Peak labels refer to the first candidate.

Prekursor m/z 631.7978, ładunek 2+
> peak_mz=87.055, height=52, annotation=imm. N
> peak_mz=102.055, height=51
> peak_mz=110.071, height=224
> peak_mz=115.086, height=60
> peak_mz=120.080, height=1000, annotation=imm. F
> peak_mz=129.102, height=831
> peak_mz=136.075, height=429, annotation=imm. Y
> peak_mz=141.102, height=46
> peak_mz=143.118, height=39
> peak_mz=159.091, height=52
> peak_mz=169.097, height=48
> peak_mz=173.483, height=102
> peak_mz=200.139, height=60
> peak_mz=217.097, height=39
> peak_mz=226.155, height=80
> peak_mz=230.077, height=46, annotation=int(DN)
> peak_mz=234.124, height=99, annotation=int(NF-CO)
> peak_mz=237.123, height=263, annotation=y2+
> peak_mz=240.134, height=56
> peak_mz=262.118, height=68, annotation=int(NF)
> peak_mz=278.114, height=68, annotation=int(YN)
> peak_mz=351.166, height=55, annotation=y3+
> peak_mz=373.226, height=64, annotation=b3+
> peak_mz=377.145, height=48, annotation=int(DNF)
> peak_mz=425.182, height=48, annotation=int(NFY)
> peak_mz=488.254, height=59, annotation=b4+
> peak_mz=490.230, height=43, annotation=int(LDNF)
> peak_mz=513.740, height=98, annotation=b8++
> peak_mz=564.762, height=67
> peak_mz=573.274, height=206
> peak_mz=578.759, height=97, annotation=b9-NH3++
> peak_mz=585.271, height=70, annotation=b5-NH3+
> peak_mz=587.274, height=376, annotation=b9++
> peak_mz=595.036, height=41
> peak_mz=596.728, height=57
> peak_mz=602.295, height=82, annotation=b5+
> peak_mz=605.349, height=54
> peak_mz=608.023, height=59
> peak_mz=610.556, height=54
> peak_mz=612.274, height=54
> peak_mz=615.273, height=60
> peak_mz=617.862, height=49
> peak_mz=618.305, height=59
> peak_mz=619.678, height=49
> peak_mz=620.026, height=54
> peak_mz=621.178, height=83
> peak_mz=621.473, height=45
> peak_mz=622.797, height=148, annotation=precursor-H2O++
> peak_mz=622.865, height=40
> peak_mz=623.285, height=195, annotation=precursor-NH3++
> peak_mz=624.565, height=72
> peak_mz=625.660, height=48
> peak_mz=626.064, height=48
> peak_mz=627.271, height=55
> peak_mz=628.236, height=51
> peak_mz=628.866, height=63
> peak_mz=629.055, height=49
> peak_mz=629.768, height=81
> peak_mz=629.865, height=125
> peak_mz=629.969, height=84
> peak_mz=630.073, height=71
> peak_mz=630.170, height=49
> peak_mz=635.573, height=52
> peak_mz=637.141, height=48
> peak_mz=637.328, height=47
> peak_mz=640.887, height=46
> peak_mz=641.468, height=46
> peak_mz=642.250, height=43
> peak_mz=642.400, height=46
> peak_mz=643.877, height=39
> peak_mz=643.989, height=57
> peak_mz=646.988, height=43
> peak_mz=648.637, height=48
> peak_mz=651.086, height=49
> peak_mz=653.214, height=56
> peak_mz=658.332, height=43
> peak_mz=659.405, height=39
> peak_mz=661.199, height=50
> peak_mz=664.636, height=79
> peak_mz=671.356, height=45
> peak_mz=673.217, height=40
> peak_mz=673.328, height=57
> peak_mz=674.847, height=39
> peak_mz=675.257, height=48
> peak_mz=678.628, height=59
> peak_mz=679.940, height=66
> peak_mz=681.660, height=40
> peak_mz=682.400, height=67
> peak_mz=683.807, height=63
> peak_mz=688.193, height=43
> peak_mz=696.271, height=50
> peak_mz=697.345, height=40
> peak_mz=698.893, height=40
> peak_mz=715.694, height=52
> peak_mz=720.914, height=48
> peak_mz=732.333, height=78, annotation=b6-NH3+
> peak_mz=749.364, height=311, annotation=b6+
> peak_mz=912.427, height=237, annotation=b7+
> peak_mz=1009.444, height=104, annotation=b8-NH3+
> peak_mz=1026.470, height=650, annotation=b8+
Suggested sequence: KMLDNFYNFA
Probability correct: 99%
Modifications: none; Molecular formula: C59H83N13O16S; Error: +0.7 ppm; Explained intensity: 48%; Bond coverage: 7 of 9; Neutral mass: 1261.581 Da; Order not shown by the fragments: K1-L3

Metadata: Sample source (organism): Homo sapiens. Conditions of this sample: run type: fraction series; strain: SK-N-MC expressing HLA-A*02:01; material: cells; health: Ewing sarcoma; treatment: interferon gamma; dose: 100 IU/mL; time: 24 h; extract: HLA class I peptides (bb7.2 immunoprecipitation); fraction: 6. Enzyme field: none; sample not digested. The peptide ions were fragmented by HCD; the mass spectrometer was Orbitrap Fusion.